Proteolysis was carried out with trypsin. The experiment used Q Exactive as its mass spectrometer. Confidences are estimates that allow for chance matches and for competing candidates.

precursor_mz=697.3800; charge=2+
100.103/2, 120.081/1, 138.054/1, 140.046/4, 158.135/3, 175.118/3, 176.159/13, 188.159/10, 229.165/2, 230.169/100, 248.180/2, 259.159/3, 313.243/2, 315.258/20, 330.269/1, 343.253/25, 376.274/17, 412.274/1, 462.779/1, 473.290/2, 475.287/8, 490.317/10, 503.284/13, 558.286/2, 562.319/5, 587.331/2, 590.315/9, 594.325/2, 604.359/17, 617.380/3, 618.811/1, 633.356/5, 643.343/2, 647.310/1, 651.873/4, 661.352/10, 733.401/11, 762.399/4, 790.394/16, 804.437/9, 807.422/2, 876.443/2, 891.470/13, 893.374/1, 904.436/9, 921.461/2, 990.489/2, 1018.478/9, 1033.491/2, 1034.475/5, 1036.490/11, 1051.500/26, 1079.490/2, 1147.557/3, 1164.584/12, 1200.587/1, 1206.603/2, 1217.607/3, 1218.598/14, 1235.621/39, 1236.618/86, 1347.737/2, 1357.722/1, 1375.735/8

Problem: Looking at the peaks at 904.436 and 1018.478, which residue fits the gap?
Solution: Difference 114.042, in line with asparagine (N) (residue mass 114.043).

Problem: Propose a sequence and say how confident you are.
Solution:
#1 [TMT6plex]-LC[Carbamidomethyl]SAENNK[TMT6plex] [very high, 99%]

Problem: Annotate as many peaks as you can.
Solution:
  230.169 intact tag
  315.258 a1
  343.253 b1
  376.274 y1
  473.290 y2-NH3
  475.287 a2
  490.317 y2
  503.284 b2
  562.319 a3
  587.331 y3-NH3
  590.315 b3
  604.359 y3
  633.356 a4
  643.343 b4-H2O
  661.352 b4
  733.401 y4
  762.399 a5
  790.394 b5
  804.437 y5
  876.443 a6
  891.470 y6
  904.436 b6
  990.489 a7
  1018.478 b7
  1033.491 y7-H2O
  1034.475 y7-NH3
  1051.500 y7

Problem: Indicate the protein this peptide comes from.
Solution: Uncharacterized protein (NEMVEDRAFT_v1g245210, A7SGX8), residues 39 to 46.

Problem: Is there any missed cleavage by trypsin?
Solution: No.

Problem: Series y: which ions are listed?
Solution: y1, y2, y3, y4, y5, y6 and y7.